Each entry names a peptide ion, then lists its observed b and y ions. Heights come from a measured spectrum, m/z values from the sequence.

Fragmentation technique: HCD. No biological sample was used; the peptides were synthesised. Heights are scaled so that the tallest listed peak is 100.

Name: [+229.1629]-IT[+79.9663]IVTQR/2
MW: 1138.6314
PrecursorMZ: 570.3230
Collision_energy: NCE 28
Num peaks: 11
175.119 45 y1
303.178 11 y2
343.254 34 b1
404.225 45 y3
503.294 30 y4
524.268 35 b2
616.378 100 y5
637.352 7 b3
736.421 28 b4
797.392 2 y6
965.527 4 b6

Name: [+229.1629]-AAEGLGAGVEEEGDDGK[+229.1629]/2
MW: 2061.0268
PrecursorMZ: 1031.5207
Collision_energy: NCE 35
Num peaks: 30
301.207 27 b1
372.244 21 b2
376.276 17 y1
433.297 100 y2
501.287 36 b3
548.324 35 y3
558.308 27 b4
663.351 4 y4
671.393 26 b5
720.373 19 y5
728.414 18 b6
799.451 16 b7
849.415 10 y6
856.473 11 b8
955.541 11 b9
978.458 9 y7
1084.584 8 b10
1107.500 11 y8
1206.569 3 y9
1213.626 6 b11
1263.590 12 y10
1334.627 5 y11
1342.669 6 b12
1391.649 14 y12
1504.733 2 y13
1514.717 6 b14
1561.754 6 y14
1629.744 9 b15
1690.797 2 y15
1761.834 2 y16

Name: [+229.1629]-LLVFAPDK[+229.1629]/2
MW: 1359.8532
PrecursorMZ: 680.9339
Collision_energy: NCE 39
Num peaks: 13
343.254 83 b1
376.276 89 y1
456.338 91 b2
491.303 6 y2
555.407 70 b3
588.355 100 y3
659.393 43 y4
702.475 47 b4
773.512 40 b5
806.461 45 y5
905.529 22 y6
985.592 10 b7
1018.613 17 y7

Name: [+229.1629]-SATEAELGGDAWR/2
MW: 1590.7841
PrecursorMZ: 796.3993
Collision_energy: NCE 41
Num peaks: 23
175.119 73 y1
317.202 37 b1
361.198 12 y2
388.239 25 b2
432.235 100 y3
489.287 21 b3
547.262 4 y4
604.284 4 y5
618.330 48 b4
661.305 7 y6
689.367 32 b5
774.389 22 y7
818.409 50 b6
903.432 4 y8
931.493 7 b7
974.469 14 y9
988.515 4 b8
1045.536 2 b9
1103.512 4 y10
1160.563 15 b10
1204.559 5 y11
1231.600 3 b11
1275.596 4 y12

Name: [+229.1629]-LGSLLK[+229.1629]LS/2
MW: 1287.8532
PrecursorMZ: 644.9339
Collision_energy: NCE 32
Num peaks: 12
343.254 48 b1
400.276 15 b2
487.308 18 b3
535.871 82 b6^2
576.392 26 y3
592.413 100 b7^2
600.392 25 b4
689.476 23 y4
713.476 26 b5
802.560 11 y5
889.592 12 y6
946.613 69 y7

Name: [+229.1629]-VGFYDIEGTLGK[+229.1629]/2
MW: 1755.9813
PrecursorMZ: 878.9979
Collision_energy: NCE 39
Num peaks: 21
329.239 48 b1
376.276 25 y1
386.260 29 b2
433.297 51 y2
533.328 36 b3
546.381 25 y3
647.429 13 y4
696.392 16 b4
704.450 43 y5
811.419 100 b5
833.493 29 y6
924.503 17 b6
946.577 38 y7
1053.545 22 b7
1061.604 15 y8
1110.567 8 b8
1211.615 10 b9
1224.667 11 y9
1324.699 6 b10
1371.736 3 y10
1428.757 10 y11

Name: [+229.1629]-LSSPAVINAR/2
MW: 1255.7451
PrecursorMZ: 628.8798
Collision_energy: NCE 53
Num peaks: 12
175.119 98 y1
246.156 23 y2
343.254 61 b1
360.199 16 y3
414.240 9 y8^2
430.286 41 b2
473.283 13 y4
517.318 100 b3
614.371 7 b4
685.408 79 b5
740.441 10 y7
784.477 10 b6

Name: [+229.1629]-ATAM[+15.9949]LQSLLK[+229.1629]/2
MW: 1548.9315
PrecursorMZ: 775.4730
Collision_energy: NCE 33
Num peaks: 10
301.207 60 b1
376.276 100 y1
402.255 40 b2
473.292 40 b3
489.360 60 y2
602.444 20 y3
620.328 20 b4
689.476 60 y4
817.534 40 y5
930.619 20 y6

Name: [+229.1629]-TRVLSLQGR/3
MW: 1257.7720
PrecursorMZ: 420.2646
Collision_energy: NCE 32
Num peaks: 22
175.119 30 y1
180.603 1 y3^2
232.140 16 y2
237.145 4 y4^2
244.163 49 b2^2
280.661 2 y5^2
293.697 6 b3^2
331.218 5 b1
337.203 1 y6^2
350.239 6 b4^2
360.199 45 y3
393.755 26 b5^2
450.297 36 b6^2
464.788 6 y8^2
473.283 40 y4
514.327 46 b7^2
542.837 38 b8^2
560.315 100 y5
673.399 36 y6
772.468 21 y7
786.503 3 b5
899.588 4 b6

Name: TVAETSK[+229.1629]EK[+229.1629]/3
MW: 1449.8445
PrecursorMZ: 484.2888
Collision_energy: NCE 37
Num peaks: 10
201.123 22 b2
272.160 4 b3
376.276 10 y1
431.792 5 y3^2
475.308 17 y4^2
505.318 7 y2
525.832 34 y5^2
590.353 21 y6^2
625.871 100 y7^2
675.406 4 y8^2

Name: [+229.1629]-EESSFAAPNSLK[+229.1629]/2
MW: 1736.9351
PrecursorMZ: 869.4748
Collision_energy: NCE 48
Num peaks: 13
359.213 100 b1
376.276 72 y1
488.255 79 b2
489.360 17 y2
575.287 63 b3
576.392 18 y3
662.319 98 b4
690.435 7 y4
787.488 19 y5
809.388 60 b5
858.525 4 y6
880.425 34 b6
951.462 10 b7